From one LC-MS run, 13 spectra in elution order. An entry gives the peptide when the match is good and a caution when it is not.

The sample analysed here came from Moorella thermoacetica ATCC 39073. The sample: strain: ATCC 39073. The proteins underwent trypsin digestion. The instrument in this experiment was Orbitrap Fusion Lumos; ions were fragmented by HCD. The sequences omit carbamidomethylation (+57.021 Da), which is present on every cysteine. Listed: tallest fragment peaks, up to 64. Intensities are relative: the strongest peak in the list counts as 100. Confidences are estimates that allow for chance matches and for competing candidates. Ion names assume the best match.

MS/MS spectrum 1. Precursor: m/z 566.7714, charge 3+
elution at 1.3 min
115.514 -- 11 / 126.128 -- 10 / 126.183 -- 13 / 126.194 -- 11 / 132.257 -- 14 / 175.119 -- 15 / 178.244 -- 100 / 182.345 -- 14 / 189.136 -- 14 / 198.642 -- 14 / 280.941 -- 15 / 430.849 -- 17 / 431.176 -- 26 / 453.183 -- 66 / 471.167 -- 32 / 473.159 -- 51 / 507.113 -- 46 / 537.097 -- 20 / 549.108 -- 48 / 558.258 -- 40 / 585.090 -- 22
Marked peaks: nothing assigned
ID: unassigned

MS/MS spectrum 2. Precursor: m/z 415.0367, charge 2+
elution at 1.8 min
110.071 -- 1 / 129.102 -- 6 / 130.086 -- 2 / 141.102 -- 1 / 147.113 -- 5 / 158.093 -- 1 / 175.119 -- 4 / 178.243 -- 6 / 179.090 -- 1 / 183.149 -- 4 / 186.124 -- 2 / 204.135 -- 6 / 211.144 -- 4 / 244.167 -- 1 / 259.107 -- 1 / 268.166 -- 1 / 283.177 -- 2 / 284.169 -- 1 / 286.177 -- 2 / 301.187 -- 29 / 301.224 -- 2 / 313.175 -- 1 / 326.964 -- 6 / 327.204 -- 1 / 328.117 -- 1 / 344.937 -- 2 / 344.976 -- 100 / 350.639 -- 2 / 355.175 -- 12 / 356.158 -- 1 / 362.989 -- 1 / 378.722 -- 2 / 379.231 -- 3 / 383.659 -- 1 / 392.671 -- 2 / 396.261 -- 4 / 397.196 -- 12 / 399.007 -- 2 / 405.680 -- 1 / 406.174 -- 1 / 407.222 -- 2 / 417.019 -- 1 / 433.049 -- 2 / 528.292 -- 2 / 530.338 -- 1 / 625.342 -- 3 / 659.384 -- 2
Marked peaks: nothing assigned
ID: unknown

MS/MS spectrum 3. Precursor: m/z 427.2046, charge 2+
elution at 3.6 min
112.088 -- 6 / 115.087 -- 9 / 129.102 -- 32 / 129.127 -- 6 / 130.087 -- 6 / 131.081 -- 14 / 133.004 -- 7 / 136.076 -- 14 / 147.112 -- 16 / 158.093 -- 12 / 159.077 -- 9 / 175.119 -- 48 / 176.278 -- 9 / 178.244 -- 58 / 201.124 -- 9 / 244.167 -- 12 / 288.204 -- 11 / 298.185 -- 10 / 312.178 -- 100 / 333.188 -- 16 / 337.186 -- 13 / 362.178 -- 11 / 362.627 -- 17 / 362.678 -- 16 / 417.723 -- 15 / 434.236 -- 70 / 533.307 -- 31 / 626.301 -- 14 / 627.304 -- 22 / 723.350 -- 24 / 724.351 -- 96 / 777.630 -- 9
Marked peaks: nothing assigned
ID: none found

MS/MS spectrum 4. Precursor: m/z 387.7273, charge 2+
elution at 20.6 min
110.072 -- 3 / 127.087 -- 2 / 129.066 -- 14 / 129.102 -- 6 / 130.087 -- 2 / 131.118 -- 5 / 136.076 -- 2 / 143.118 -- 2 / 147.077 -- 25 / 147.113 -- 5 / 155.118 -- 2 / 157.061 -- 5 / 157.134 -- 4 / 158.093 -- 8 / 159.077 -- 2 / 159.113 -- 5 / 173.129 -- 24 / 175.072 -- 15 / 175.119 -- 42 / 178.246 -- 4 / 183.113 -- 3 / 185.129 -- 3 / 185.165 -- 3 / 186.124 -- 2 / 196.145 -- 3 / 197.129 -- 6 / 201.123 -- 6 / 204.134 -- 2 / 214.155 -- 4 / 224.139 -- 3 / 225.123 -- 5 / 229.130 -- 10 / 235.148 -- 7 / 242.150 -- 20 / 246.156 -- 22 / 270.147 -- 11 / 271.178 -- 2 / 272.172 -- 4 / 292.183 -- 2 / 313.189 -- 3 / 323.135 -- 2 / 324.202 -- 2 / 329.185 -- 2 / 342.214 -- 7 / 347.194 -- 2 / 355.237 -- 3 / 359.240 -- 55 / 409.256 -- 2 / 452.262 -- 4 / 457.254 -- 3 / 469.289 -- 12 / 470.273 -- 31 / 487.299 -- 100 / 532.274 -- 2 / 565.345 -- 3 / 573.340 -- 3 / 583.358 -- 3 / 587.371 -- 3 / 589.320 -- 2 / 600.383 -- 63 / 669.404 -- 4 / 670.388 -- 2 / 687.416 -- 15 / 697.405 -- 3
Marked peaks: 175.119 y1 +R, 246.156 y2 +A, 359.240 y3 +L, 487.299 y4 +Q, 600.383 y5 +L, 687.416 y6 +S, 175.072 b2 +SS, 158.093 y1-NH3, 229.130 y2-NH3, 342.214 y3-NH3, 469.289 y4-H2O, 470.273 y4-NH3, 583.358 y5-NH3, 292.183 y5-NH3++, 669.404 y6-H2O, 670.388 y6-NH3, 157.061 b2-H2O, 270.147 b3-H2O, 147.077 a2, 157.134 internal LA-CO, 173.129 internal SL-CO, 183.113 internal SL-H2O, 185.129 internal LA, 201.123 internal SL, 214.155 internal LQ-CO, 242.150 internal LQ, 313.189 internal QLA, 355.237 internal LQL
ID: SSLQLAR
Confidence: 0.95

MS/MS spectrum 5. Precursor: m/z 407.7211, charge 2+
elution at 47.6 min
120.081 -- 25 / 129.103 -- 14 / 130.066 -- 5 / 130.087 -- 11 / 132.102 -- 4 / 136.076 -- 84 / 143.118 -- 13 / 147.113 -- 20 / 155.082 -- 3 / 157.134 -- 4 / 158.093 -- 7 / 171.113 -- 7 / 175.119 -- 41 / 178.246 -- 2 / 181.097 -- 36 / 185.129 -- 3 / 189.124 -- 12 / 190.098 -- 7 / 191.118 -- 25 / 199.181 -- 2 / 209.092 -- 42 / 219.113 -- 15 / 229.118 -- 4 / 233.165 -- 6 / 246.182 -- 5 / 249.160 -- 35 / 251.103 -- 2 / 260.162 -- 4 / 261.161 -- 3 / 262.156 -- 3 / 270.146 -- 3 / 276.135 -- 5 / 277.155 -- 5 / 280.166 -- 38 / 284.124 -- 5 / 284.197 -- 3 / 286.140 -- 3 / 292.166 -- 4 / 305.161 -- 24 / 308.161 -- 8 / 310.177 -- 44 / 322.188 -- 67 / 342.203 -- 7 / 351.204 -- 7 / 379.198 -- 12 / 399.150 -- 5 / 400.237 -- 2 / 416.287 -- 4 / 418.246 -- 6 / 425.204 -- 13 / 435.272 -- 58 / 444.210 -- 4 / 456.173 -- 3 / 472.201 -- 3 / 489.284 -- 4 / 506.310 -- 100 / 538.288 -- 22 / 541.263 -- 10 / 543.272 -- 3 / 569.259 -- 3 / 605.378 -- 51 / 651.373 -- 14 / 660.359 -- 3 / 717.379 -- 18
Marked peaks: nothing assigned
ID: no reliable match

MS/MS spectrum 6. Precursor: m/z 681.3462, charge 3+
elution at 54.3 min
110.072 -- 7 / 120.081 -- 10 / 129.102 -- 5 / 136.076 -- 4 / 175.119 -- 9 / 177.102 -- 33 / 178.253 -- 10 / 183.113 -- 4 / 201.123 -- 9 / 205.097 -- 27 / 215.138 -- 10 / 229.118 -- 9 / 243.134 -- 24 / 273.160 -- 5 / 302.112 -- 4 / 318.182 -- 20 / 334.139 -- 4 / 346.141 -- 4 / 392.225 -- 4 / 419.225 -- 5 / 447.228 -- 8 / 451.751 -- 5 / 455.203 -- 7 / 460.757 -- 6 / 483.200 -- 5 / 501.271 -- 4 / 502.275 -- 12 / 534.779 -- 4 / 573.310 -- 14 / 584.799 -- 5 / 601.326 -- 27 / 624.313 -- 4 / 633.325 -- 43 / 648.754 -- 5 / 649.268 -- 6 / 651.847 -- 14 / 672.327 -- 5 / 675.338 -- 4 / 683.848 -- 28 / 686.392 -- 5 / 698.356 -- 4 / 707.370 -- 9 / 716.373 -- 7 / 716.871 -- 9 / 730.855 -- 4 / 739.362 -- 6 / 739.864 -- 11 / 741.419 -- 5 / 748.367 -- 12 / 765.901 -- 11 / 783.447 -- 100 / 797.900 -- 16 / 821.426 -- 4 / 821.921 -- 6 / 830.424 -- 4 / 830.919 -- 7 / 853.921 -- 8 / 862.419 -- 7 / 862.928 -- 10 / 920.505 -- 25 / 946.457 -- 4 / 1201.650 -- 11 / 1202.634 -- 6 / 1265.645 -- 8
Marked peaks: nothing assigned
ID: no peptide assigned

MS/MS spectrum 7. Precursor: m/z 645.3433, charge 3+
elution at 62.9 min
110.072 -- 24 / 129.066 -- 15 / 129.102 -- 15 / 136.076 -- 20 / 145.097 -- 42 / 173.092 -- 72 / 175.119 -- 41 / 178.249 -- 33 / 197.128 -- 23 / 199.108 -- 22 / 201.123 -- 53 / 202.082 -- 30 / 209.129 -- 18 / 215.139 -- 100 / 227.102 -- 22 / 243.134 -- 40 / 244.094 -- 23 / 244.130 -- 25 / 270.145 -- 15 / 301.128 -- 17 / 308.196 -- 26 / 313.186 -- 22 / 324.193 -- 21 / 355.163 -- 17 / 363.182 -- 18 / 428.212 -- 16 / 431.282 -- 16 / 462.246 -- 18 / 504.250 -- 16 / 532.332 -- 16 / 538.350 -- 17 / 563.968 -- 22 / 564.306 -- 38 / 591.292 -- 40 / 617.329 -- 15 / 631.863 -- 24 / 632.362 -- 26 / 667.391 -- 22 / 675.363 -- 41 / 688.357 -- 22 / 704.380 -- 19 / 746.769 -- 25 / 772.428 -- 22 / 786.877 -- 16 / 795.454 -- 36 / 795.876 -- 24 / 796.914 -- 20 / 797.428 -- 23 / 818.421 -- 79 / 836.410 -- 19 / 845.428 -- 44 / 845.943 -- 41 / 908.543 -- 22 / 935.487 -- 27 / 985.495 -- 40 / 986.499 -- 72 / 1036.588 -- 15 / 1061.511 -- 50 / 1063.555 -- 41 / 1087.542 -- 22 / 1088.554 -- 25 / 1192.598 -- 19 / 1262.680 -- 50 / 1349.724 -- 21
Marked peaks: nothing assigned
ID: no confident match

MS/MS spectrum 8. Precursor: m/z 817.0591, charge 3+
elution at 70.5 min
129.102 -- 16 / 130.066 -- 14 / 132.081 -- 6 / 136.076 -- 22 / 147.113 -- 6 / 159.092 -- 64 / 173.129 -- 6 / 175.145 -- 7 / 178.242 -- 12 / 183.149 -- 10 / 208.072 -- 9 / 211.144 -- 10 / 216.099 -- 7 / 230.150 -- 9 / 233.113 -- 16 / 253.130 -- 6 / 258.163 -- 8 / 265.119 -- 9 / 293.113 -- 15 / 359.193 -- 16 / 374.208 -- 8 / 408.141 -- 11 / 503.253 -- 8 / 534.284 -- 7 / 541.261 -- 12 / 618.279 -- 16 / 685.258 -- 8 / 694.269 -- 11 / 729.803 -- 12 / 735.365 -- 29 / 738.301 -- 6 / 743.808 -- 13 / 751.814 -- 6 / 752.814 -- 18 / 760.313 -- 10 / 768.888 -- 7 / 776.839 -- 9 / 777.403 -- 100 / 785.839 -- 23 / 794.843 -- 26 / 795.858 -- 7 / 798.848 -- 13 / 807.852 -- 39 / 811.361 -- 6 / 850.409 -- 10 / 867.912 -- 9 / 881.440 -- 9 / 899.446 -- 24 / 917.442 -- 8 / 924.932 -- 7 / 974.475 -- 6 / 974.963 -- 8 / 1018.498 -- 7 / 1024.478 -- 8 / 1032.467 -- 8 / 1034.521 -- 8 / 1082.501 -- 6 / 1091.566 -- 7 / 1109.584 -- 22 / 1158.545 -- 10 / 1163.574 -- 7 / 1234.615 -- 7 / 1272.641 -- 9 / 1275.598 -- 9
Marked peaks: nothing assigned
ID: not identified

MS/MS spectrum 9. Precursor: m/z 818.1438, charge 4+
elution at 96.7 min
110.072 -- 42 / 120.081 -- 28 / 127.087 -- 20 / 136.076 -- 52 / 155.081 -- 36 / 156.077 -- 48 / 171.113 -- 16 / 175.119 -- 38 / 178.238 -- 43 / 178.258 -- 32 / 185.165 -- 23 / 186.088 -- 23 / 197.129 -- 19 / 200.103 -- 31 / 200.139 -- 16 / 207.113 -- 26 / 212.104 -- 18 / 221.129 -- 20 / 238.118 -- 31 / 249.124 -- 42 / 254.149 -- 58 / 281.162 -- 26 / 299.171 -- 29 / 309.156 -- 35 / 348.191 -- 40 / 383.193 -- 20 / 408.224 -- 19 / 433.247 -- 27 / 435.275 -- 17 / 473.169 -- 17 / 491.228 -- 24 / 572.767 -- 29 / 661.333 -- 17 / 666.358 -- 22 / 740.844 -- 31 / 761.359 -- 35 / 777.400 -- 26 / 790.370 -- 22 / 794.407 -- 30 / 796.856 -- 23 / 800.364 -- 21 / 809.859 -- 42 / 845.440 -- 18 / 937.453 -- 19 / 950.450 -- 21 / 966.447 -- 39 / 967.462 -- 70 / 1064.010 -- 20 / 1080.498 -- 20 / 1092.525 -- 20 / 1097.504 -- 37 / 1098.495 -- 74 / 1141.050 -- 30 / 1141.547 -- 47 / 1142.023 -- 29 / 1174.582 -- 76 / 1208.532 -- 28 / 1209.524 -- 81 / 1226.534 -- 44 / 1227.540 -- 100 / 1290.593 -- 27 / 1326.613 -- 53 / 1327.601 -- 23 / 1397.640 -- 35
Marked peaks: nothing assigned
ID: unassigned

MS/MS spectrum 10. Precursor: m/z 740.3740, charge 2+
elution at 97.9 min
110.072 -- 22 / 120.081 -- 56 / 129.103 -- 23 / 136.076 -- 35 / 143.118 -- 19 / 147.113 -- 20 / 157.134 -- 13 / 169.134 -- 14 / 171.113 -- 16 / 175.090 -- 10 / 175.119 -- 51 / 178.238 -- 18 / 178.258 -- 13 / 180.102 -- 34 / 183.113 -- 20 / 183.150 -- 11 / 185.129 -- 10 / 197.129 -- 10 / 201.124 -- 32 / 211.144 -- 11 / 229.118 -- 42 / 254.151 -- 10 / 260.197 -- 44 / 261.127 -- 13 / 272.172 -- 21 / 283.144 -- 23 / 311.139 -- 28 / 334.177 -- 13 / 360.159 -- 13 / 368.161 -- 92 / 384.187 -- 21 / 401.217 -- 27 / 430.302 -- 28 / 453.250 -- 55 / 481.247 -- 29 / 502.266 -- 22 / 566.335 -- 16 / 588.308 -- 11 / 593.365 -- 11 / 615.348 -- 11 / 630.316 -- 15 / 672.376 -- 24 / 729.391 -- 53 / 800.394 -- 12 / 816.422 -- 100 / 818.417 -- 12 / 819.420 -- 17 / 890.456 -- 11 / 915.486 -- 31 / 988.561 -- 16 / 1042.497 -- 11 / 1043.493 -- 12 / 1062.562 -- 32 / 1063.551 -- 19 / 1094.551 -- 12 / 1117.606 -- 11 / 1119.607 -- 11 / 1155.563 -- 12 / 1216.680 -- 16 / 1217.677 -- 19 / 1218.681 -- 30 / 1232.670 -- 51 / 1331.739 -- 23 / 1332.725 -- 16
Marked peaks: nothing assigned
ID: no peptide assigned
A peptide near this m/z would explain some peaks: LDMAGFNHVGIFVSGGLTPER (3+), giving 175.119 y1, 229.118 b2, 360.159 b3, 401.217 y3, 615.348 y5, 729.391 y7, 816.422 y8, 915.486 y9, 1062.562 y10, 1155.563 b11, 1232.670 y12, 1331.739 y13

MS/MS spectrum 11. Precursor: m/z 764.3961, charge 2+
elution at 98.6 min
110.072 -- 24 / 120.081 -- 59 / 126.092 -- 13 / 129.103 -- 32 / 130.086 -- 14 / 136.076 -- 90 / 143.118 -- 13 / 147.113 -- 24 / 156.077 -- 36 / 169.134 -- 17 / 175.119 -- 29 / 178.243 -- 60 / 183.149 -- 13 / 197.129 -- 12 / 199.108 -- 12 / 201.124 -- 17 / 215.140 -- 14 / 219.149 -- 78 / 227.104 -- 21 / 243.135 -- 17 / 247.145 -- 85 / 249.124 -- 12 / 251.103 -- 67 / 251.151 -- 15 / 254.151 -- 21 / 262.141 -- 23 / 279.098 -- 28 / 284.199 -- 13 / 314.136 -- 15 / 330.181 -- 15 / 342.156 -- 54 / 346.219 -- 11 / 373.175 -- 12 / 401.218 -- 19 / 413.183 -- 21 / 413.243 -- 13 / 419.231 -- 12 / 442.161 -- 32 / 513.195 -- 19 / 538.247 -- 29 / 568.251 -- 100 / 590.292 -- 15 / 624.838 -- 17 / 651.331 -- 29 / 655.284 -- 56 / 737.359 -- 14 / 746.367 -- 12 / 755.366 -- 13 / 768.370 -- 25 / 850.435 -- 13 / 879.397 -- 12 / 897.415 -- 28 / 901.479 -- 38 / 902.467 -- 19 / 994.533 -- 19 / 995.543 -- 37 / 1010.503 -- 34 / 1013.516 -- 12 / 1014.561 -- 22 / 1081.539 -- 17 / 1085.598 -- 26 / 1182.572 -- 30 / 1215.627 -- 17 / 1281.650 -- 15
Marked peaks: nothing assigned
ID: none found
A peptide near this m/z would explain some peaks: DYYALHLLFEDK (2+), giving 147.113 y1, 262.141 y2, 279.098 b2, 442.161 b3, 513.195 b4, 538.247 y4, 651.331 y5, 901.479 y7, 1014.561 y8, 1085.598 y9

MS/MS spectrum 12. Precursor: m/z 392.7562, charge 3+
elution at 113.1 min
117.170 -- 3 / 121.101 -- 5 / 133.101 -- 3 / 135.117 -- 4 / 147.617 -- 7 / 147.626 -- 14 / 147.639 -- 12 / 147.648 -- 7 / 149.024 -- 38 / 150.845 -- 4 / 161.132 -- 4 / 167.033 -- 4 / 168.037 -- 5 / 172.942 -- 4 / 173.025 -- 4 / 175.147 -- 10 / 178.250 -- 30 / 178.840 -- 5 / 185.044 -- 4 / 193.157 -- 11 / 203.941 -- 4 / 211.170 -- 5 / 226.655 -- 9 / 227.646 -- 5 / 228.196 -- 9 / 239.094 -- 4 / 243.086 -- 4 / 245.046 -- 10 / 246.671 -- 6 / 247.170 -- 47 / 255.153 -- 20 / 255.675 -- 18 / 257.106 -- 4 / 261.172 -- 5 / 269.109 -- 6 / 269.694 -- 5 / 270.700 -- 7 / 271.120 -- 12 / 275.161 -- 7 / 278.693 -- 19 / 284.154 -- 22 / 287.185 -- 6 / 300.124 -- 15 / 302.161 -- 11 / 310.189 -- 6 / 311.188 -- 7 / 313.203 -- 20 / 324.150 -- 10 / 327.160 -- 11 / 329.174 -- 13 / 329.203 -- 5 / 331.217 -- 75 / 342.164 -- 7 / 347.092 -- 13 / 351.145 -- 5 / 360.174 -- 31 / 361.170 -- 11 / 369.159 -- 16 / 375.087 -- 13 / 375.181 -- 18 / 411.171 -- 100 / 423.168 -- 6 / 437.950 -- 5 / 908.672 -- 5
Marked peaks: nothing assigned
ID: unassigned

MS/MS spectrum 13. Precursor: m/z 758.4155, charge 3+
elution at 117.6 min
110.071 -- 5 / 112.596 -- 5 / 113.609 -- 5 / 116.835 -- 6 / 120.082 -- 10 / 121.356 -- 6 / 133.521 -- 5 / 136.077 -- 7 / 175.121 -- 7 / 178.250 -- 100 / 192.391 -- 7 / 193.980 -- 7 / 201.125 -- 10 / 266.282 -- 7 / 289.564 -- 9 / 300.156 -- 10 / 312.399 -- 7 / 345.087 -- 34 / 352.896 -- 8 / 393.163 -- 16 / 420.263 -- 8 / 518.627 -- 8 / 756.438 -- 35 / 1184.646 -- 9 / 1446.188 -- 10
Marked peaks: nothing assigned
ID: no peptide assigned